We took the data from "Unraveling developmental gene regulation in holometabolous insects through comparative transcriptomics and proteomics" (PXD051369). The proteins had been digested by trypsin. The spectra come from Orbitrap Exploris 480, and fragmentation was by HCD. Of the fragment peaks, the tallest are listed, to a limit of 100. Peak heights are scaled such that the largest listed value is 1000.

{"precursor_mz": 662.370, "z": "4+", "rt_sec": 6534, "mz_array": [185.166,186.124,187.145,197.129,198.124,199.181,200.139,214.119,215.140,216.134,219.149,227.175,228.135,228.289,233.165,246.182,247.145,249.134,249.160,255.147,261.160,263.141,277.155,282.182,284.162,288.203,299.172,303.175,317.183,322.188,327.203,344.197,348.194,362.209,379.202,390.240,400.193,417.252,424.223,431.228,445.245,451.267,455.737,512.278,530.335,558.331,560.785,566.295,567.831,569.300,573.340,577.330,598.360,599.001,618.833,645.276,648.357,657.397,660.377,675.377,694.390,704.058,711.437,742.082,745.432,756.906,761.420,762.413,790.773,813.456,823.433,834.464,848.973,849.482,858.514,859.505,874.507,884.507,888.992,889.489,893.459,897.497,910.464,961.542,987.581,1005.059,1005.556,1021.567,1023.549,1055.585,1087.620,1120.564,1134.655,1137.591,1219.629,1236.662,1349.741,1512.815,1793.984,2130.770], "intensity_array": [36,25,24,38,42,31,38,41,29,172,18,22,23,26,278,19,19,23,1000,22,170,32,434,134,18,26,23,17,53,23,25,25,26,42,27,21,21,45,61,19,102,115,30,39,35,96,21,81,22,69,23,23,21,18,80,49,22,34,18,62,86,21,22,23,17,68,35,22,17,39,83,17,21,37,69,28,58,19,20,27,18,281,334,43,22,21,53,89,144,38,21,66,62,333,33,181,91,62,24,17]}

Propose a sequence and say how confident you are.
- YLFLTSKPALYLVNLSEKDYIR	near certain

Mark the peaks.
288.203: y2
451.267: y3
566.295: y4
694.390: y5
823.433: y6
910.464: y7
455.737: y7^2+
1023.549: y8
512.278: y8^2+
1137.591: y9
569.300: y9^2+
1236.662: y10
618.833: y10^2+
1349.741: y11
675.377: y11^2+
1512.815: y12
756.906: y12^2+
813.456: y13^2+
848.973: y14^2+
1793.984: y15
897.497: y15^2+
961.542: y16^2+
1005.059: y17^2+
1055.585: y18^2+
704.058: y18^3+
790.773: y20^3+
277.155: b2
424.223: b3
1021.567: b9
1134.655: b10
567.831: b10^2+
1120.564: y9-NH3
560.785: y9-NH3^2+
1219.629: y10-NH3
249.160: a2
186.124: int VN-CO
187.145: int LT-CO
197.129: int LT-H2O
198.124: int SK-H2O
200.139: int NL-CO
214.119: int VN
215.140: int LT
216.134: int SK
228.135: int NL
233.165: int LF-CO
261.160: int LF
282.182: int PAL
299.172: int TSK-H2O
317.183: int TSK
327.203: int LVN
344.197: int FLT-H2O
348.194: int ALY
362.209: int FLT
390.240: int LYL
445.245: int PALY
558.331: int PALYL
657.397: int PALYLV
849.482: y14^2+ isotope

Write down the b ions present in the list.
b2, b3, b9 and b10.

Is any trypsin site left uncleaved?
Cleavage did not occur after K18; the total is 1.

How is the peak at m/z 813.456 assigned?
The peak at m/z 813.456 belongs to y13^2+, i.e. the last 13 residues (LYLVNLSEKDYIR), charge 2+.

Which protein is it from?
Obg-like ATPase 1 (732871, Q1HQC4), residues 215 to 236 (other genes whose proteins hold it: 1).